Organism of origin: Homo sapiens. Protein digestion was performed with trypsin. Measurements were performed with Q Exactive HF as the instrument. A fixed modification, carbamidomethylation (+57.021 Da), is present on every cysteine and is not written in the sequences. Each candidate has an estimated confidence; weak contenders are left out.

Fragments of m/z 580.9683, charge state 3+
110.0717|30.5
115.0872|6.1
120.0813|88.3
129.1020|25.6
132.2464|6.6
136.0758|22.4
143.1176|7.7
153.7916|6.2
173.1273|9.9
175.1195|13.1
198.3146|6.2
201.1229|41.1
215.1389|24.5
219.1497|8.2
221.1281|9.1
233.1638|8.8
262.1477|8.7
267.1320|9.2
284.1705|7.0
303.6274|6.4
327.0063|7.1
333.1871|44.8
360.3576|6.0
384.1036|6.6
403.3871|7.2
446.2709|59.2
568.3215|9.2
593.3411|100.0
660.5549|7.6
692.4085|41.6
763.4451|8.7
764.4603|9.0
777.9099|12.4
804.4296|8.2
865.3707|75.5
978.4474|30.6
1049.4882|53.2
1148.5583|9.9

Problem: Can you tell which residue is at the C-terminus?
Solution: R, that is, arginine.

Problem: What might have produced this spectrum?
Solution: TFTRDEDLAVFLASR
Confidence in the match: near certain

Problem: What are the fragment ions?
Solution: 120.0813: F immonium | 175.1195: y1 | 221.1281: a2 | 262.1477: y2 | 333.1871: y3 | 446.2709: y4 | 593.3411: y5 | 692.4085: y6 | 763.4451: y7 | 865.3707: b7 | 978.4474: b8 | 1049.4882: b9 | 1148.5583: b10

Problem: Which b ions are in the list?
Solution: b7, b8, b9 and b10.